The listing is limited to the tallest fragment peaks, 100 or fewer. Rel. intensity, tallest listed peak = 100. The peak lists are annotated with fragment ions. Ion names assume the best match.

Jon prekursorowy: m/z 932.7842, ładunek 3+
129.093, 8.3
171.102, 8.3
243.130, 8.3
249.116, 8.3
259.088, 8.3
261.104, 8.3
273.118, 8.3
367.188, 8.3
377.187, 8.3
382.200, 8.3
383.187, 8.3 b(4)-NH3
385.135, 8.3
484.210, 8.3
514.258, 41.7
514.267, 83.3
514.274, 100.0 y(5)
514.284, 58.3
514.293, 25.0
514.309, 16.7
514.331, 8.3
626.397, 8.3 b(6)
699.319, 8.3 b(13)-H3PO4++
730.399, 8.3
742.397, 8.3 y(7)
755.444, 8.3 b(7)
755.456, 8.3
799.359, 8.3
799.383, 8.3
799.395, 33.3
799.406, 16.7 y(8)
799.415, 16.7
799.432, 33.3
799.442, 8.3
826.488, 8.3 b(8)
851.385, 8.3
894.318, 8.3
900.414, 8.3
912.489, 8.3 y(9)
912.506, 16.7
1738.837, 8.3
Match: KAAELLEAES(ph)DEELEFLGIDPGQGR
Estimated confidence: 0.90
Runners-up: none
Mods: phosphorylation on S10
Theoretical neutral mass: 2795.2903 Da
Precursor mass error: +14.5 ppm
Matched intensity: 26%
Bond coverage: 7 of 24
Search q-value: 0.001
Taxon: Chlamydomonas reinhardtii

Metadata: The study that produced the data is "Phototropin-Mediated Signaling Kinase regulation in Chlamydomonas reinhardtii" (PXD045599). The sample was obtained from Chlamydomonas reinhardtii. Proteolytic enzyme: trypsin. The instrument used was TripleTOF 5600.